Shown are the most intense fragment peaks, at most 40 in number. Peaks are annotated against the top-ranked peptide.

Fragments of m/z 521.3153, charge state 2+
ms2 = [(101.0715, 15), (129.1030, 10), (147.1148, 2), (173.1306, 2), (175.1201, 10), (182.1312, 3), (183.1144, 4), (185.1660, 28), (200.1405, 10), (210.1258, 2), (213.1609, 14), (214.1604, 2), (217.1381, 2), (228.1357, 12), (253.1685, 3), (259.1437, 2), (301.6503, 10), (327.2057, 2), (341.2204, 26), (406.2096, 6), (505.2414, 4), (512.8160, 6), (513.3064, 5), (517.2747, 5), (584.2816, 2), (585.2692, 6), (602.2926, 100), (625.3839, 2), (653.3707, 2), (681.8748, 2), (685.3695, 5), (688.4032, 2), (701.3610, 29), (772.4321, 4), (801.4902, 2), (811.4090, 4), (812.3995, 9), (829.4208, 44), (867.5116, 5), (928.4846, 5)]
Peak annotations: {"101.0715": "immonium Q", "175.1201": "y1", "253.1685": "b2-NH3", "625.3839": "b5", "772.4321": "y6", "867.5116": "b7"}
Putative IDs: {"LRVQQIER": "probable"}
Mods: none; Chemical formula: C44H80N16O13; Monoisotopic mass: 1040.6091 Da; Error: +6.7 ppm; Explained intensity: 9%; Backbone bonds with an ion: 3 of 7; Source protein: Flotillin, C-terminal domain protein (DEACI_0823, A0A8S0WWC2); Species: Acididesulfobacillus acetoxydans; Order taken from the database: L1-R2, V3-Q5, I6-E7
Probably co-isolated: IVQVPSNER [z=2] - b2 213.1609, b3 341.2204, y5 602.2926, y6 701.3610, y7 829.4208, y8 928.4846

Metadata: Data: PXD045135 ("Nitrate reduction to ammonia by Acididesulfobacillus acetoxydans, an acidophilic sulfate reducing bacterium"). Source organism: Acididesulfobacillus acetoxydans. Sample details: strain: DSM 29876; material: cells; medium: anoxic basal medium with glycerol and yeast extract; time: mid-exponential phase; treatment: sulfate as electron acceptor (20 mM sulfate). Digest: trypsin. Fragmentation by HCD; spectra measured on Orbitrap Exploris 480.